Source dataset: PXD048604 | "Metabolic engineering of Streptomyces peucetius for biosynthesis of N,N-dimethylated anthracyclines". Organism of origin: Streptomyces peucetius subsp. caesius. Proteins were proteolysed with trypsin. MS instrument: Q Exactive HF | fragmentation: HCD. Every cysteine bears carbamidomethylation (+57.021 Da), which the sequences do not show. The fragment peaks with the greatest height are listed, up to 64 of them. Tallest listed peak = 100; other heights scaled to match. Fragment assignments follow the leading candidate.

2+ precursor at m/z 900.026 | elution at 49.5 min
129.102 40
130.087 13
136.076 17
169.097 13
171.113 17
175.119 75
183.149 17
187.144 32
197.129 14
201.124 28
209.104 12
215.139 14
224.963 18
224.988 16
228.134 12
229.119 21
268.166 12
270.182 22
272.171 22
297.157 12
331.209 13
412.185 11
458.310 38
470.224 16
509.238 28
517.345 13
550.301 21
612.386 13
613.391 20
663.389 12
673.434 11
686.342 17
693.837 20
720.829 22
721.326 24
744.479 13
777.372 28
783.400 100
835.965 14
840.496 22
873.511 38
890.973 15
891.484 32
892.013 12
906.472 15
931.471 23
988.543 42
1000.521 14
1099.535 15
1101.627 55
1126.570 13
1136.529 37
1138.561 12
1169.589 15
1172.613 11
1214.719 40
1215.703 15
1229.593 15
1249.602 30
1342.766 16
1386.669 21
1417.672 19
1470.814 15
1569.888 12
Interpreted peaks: 175.119 y1 | 228.134 internal AGV | 517.345 y4 | 673.434 y6 | 744.479 y7 | 835.965 y15²⁺ | 873.511 y8 | 988.543 y9 | 1101.627 y10 | 1214.719 y11 | 1342.766 y12 | 1470.814 y13 | 1569.888 y14
Leading candidate: KTVQQILDEAGVTLKR (99%)
Modified residues: none
Monoisotopic mass: 1798.0312 Da
Matched intensity: 25%
Bond coverage: 12 of 15
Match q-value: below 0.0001
Protein match: Elongation factor Ts (tsf, A0ABY6ICE8)
Residues: 255-270
Taxon: Streptomyces peucetius
Precursor neutral mass: 1798.037 Da
Residues the ladder does not order: G11-V12, T13-K15